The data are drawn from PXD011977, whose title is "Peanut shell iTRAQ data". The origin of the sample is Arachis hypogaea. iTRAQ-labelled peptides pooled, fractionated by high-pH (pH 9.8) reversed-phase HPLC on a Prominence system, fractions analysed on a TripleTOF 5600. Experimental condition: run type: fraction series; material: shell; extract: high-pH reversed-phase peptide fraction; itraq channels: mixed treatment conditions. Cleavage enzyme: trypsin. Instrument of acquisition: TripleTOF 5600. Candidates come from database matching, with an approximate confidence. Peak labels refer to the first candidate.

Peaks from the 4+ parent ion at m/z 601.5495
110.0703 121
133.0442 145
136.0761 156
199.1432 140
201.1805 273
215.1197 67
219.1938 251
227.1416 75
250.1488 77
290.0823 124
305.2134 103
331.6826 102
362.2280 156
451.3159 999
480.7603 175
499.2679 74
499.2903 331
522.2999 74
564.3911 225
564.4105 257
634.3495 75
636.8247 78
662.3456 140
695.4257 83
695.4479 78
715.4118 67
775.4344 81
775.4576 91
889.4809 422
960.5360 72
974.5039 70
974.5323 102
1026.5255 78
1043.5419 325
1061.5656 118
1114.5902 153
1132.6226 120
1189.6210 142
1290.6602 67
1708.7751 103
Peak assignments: 451.3159 y1; 889.4809 b5; 499.2903 b2; 1043.5419 b7-18; 564.4105 y2; 480.7603 b6^2; 362.2280 b1; 136.0761 Imm-Y; 1114.5902 b8-18; 133.0442 Imm-C(cam); 1189.6210 b9; 662.3456 b3; 290.0823 int. C[+57.0215]E; 110.0703 Imm-H; 1132.6226 b8; 1061.5656 b7; 1708.7751 b13; 305.2134 tag ion; 331.6826 b3^2; 775.4344 b4; 636.8247 b10-18^2; 695.4479 y3; 250.1488 b2^2; 634.3495 a3; 960.5360 b6; 1290.6602 b10
Proposed sequence: [+304.2054]-GHYLNATAGTC[+57.0215]EEMIK[+304.2054]
Chance of being right: 0.99
Modified residues: an iTRAQ 8-plex tag on the N-terminus, carbamidomethylation on C11 and an iTRAQ 8-plex tag on K16
Molecular formula: C89[13C]14H167N27[15N]2O32S2
Monoisotopic mass: 2402.2184 Da
Precursor mass error: -20.6 ppm
Bonds covered: 13 of 15
Precursor neutral mass: 2402.169 Da
Order not fixed by the main ion series: C11-E13